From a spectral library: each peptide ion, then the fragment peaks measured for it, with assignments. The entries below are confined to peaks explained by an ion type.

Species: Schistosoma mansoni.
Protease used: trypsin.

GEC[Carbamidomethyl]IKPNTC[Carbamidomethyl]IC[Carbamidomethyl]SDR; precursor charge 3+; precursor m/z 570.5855
(133.043 324) Imm-C(cam)
(159.076 270) a2+
(175.119 215) y1+
(187.071 158) b2+
(212.103 18) int(PN)
(226.155 35) int(KP)
(242.187 12) int(IK)
(246.127 359) int(C[Carbamidomethyl]I-CO)
(273.119 13) y2-NH3+
(274.121 75) int(C[Carbamidomethyl]I)
(313.150 20) int(PNT)
(329.091 14) b3-H2O+
(347.101 105) b3+
(360.151 13) y3-NH3+
(377.178 92) y3+
(402.216 19) int(C[Carbamidomethyl]IK)
(441.246 13) int(KPNT)
(520.182 67) y4-NH3+
(537.208 593) y4+
(561.740 14) y9++
(625.787 14) y10++
(650.292 414) y5+
(810.321 174) y6+
(882.410 24) b8-H2O+
(911.365 66) y7+
(1025.413 65) y8+
(1104.452 25) y9-H2O+
(1105.436 34) y9-NH3+
(1122.465 1000) y9+
Match confidence: high